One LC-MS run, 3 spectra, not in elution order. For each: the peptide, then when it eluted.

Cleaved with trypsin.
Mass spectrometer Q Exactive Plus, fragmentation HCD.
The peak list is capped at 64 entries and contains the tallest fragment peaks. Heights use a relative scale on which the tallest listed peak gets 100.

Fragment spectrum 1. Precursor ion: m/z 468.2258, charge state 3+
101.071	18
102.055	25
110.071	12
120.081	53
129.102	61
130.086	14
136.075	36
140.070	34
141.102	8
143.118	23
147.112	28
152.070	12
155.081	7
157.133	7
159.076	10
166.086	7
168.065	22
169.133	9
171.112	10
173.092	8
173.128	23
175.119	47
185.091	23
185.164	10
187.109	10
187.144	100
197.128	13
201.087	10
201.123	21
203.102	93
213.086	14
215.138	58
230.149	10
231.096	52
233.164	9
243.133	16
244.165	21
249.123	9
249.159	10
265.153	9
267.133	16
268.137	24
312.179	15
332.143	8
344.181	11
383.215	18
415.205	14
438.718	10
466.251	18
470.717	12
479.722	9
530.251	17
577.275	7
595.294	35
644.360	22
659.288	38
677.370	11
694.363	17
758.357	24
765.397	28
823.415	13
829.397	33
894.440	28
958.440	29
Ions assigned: 175.119 -> y1, 312.179 -> y2, 383.215 -> y3, 530.251 -> y4, 659.288 -> y5, 758.357 -> y6, 829.397 -> y7, 415.205 -> y7++, 958.440 -> y8, 479.722 -> y8++, 231.096 -> b2, 332.143 -> b3, 466.251 -> y4-CH4SO, 595.294 -> y5-CH4SO, 694.363 -> y6-CH4SO, 765.397 -> y7-CH4SO, 894.440 -> y8-CH4SO, 470.717 -> y8-H2O++, 213.086 -> b2-H2O, 203.102 -> a2, 344.181 -> int. ETL, 102.055 -> imm E, 110.071 -> imm H
Putative peptide: TETLEAVEM(ox)AHR
Estimated probability: 0.99
Not ruled out: none
tR = 39.1 min

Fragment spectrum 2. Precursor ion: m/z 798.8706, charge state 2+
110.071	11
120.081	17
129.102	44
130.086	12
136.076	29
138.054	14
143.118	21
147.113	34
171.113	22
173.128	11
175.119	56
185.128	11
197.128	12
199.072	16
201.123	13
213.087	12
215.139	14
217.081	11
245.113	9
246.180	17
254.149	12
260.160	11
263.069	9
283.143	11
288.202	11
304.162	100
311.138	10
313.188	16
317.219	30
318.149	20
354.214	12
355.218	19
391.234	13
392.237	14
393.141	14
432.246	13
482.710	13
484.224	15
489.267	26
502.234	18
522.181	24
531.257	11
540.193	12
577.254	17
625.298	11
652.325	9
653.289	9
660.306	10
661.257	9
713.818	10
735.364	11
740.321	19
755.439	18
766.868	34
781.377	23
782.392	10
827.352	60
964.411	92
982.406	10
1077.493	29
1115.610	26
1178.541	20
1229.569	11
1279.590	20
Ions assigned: 175.119 -> y1, 304.162 -> y2, 577.254 -> y5, 740.321 -> y6, 827.352 -> y7, 964.411 -> y8, 482.710 -> y8++, 1077.493 -> y9, 1279.590 -> y11, 713.818 -> y12++, 171.113 -> b2, 318.149 -> b3, 1178.541 -> b11, 254.149 -> b3-CH4SO, 502.234 -> b5-H2O, 143.118 -> a2, 766.868 -> precursor-CH4SO++, 197.128 -> int. TI-H2O, 215.139 -> int. TI, 110.071 -> imm H, 136.076 -> imm Y
Putative peptide: GIM(ox)TTIHSYTGDQ(deam)R
Estimated probability: 0.99
Not ruled out: none
tR = 43.4 min

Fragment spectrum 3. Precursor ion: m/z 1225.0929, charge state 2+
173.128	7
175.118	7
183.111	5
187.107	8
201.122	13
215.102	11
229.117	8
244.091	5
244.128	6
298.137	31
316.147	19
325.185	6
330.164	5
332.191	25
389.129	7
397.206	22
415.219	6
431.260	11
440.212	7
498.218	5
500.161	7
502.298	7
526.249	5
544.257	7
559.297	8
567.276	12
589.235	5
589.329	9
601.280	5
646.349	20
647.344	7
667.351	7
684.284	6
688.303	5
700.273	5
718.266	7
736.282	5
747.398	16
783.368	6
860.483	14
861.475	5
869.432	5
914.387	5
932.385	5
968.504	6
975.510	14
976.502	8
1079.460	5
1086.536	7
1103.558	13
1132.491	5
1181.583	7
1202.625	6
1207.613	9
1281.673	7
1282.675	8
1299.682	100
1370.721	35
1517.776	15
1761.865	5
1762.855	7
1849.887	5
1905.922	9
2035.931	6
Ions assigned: 332.191 -> y3, 431.260 -> y4, 502.298 -> y5, 589.329 -> y6, 646.349 -> y7, 747.398 -> y8, 860.483 -> y9, 975.510 -> y10, 1103.558 -> y11, 1202.625 -> y12, 1299.682 -> y13, 1370.721 -> y14, 1517.776 -> y15, 1761.865 -> y17, 1905.922 -> y19, 215.102 -> b2, 316.147 -> b3, 415.219 -> b4, 544.257 -> b5, 601.280 -> b6, 688.303 -> b7, 932.385 -> b9, 1079.460 -> b10, 1086.536 -> y11-NH3, 1281.673 -> y13-H2O, 1282.675 -> y13-NH3, 298.137 -> b3-H2O, 397.206 -> b4-H2O, 526.249 -> b5-H2O, 914.387 -> b9-H2O, 1132.491 -> b11-H2O, 187.107 -> a2, 173.128 -> int. VT-CO, 183.111 -> int. VT-H2O, 201.122 -> int. VT, 229.117 -> int. VE, 244.091 -> int. QN(deam), 325.185 -> int. PVQ, 330.164 -> int. TVE, 389.129 -> int. EGSN(deam), 440.212 -> int. PVQN(deam), 1762.855 -> y17 isotope
Putative peptide: DVTVEGSN(deam)EFAPVQN(deam)LTGSAVGQK
Estimated probability: 0.95
Not ruled out: none
tR = 103.2 min